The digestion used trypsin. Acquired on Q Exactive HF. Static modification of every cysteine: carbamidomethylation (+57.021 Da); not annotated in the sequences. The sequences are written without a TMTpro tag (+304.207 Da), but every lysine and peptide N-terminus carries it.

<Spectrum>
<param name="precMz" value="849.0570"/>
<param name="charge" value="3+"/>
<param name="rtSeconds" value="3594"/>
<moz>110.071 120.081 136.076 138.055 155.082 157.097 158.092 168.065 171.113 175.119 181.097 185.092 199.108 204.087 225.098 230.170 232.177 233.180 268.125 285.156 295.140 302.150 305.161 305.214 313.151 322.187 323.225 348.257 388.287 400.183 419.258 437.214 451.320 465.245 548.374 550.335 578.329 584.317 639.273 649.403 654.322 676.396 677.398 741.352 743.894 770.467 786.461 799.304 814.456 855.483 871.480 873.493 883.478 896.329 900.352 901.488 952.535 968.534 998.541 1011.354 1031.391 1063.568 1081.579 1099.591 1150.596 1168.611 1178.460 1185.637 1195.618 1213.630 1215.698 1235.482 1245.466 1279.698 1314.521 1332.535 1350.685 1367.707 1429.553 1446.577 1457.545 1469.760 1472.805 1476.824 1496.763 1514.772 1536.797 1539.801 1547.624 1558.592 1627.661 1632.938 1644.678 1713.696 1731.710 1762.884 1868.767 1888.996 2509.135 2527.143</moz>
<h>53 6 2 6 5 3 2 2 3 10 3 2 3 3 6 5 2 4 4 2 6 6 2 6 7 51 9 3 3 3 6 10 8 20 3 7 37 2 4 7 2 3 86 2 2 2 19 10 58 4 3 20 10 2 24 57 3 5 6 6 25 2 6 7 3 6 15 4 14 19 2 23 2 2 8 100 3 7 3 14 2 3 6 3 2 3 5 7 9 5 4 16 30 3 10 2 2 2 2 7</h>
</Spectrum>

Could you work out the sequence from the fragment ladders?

The precursor at m/z 849.0570 with charge 3+ has a neutral mass of 2544.149 Da.

Here is the y series, read from the C-terminus and starting from water plus a proton (19.018):
y1 175.119: +156.101 = R
y2 322.187: +147.068 = F
y3 437.214: +115.027 = D
y5 639.273: +202.059 = tentatively A + M, or D + S, order unknown
y6 799.304: +160.031 = C(+57.02)
y7 900.352: +101.048 = T
y8 1031.391: +131.039 = M
y9 1178.460: +147.069 = F
y10 1235.482: +57.022 = G
y11 1332.535: +97.053 = P
y12 1446.577: +114.042 = N
y13 1547.624: +101.047 = T
y14 1644.678: +97.054 = P
y15 1731.710: +87.032 = S
y16 1868.767: +137.057 = H
Remainder from the last y ion to MH+: 676.39 = an open gap

b series from the N-terminal end, starting value H+ (1.007):
b1 465.245: +464.238 = C(+57.02) with the terminal +304.21
b2 578.329: +113.084 = L/I
b3 677.398: +99.069 = V
b4 814.456: +137.058 = H
b5 901.488: +87.032 = S
b6 998.541: +97.053 = P
b7 1099.591: +101.050 = T
b8 1213.630: +114.039 = N
b10 1367.707: +154.077 = tentatively G + P, order unknown
b11 1514.772: +147.065 = F

So far the sequence reads CLVHSPTNPGFMTC(202.059 Da)DFR, with masses in place of the unread parts. Mass does not tell L from I, so L stands for either.

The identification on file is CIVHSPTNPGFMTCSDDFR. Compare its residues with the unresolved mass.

Gap 202.059 -> SD (202.059)
Calculated mass 2544.152 Da; observed 2544.149 Da.

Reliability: 99%
Assignments:
* 110.071 = imm(H)
* 120.081 = imm(F)
* 155.082 = PG internal
* 157.097 = SP-CO internal
* 158.092 = y1-NH3
* 171.113 = PT-CO internal
* 175.119 = y1
* 181.097 = PT-H2O internal
* 185.092 = SP internal
* 199.108 = PT internal
* 225.098 = HS internal
* 295.140 = PTN-H2O internal
* 302.150 = PGF internal
* 305.161 = y2-NH3
* 305.214 = whole tag
* 313.151 = PTN internal
* 322.187 = y2
* 400.183 = SPTN internal
* 437.214 = y3
* 465.245 = b1
* 550.335 = a2
* 578.329 = b2
* 639.273 = y5
* 649.403 = a3
* 677.398 = b3
* 786.461 = a4
* 799.304 = y6
* 814.456 = b4
* 873.493 = a5
* 883.478 = b5-H2O
* 900.352 = y7
* 901.488 = b5
* 998.541 = b6
* 1031.391 = y8
* 1081.579 = b7-H2O
* 1099.591 = b7
* 1178.460 = y9
* 1185.637 = a8
* 1195.618 = b8-H2O
* 1213.630 = b8
* 1235.482 = y10
* 1314.521 = y11-H2O
* 1332.535 = y11
* 1350.685 = b10-NH3
* 1367.707 = b10
* 1429.553 = y12-NH3
* 1446.577 = y12
* 1496.763 = b11-H2O
* 1514.772 = b11
* 1547.624 = y13
* 1627.661 = y14-NH3
* 1644.678 = y14
* 1713.696 = y15-H2O
* 1731.710 = y15
* 1868.767 = y16